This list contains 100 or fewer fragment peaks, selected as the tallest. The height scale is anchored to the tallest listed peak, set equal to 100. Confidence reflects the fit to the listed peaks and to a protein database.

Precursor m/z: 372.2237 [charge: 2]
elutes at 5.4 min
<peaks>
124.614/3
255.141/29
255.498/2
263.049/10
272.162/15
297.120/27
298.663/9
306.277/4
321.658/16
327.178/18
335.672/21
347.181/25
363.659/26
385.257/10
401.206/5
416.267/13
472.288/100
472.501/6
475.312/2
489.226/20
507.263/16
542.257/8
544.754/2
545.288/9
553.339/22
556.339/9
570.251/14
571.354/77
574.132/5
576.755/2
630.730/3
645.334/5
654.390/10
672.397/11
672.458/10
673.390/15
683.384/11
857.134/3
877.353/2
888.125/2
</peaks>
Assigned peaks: y3 +LPR = 385.257; y4 +S = 472.288; y5 +V = 571.354; y6 +T = 672.397; b3 +ATV = 272.162; y2-NH3 = 255.141; y5-H2O = 553.339; y6-H2O = 654.390
Assignment: ATVSLPR (0.95)
Monoisotopic mass: 742.4337 Da; Matched intensity: 46%; Bond coverage: 4 of 6; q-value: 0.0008; From protein: Trypsin (P00761); Residues: 109-115; Protein's organism: Sus scrofa; Measured neutral mass: 742.433 Da; Peptide ends: one end was not made by the enzyme; Order not shown by the fragments: L5-R7

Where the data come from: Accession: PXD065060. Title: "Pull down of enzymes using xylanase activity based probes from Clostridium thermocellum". The origin of the sample is Acetivibrio thermocellus DSM 2360. Sample conditions: strain: DSM 2360; material: secretome; medium: MTC medium with cellobiose. Proteins were proteolysed with trypsin. The peptides were measured on timsTOF HT.